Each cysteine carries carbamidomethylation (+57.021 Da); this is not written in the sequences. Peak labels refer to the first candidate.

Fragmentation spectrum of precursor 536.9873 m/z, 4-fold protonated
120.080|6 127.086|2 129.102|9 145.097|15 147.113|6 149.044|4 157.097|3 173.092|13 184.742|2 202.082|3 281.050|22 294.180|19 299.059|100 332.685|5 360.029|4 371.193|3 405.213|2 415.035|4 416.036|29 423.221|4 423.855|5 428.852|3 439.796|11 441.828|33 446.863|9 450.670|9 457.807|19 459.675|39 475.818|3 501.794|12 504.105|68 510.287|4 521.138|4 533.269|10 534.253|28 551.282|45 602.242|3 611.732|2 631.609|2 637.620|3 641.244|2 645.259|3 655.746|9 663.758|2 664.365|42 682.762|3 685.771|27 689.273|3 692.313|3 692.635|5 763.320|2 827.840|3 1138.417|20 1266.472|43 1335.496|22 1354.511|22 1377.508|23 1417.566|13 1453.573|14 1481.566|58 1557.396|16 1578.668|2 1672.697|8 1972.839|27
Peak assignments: 147.113: y1, 294.180: y2, 423.221: y3, 551.282: y4, 664.365: y5, 332.685: y5^2, 763.320: y12^2, 1672.697: y13, 1972.839: y16, 173.092: b2, 1138.417: b10, 1266.472: b11, 1481.566: b13, 129.102: y1-18, 405.213: y3-18, 533.269: y4-18, 534.253: y4-17, 827.840: y13-18^2, 1335.496: b12-18, 1417.566: b13-64, 145.097: a2, 1453.573: a13, 202.082: internal SN, 371.193: internal IQE, 120.080: imm. F
Ranking:
* ATSNVFAM(+15.99)FDQSQIQEFK with a calcium ion in place of two protons (+37.947 Da) (unlocalised) | 0.90
Precursor neutral mass: 2143.920 Da

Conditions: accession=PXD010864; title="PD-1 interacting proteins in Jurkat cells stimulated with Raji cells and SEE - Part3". The origin of the sample is Homo sapiens. Affinity purification-mass spectrometry of Twin-Strep-tagged PD-1 expressed in Jurkat T cells to define the PD-1 interactome after contact with Raji B cells, with or without PD-L1 and the superantigen SEE. Cells were lysed before or 2 and 5 min after contact, with untagged PD-1 Jurkat cells as specificity controls, in three biological replicates. The runs here are peak lists from data-dependent runs used for spectral library building. Recorded for this sample: strain: Jurkat T cells with Raji B cells; material: cell lysate; extract: Strep-Tactin affinity purification of PD-1 complexes. Protein cleavage by trypsin. For these measurements the instrument was Orbitrap Fusion Lumos. The software merged each recognised isotope cluster into one peak at charge 1.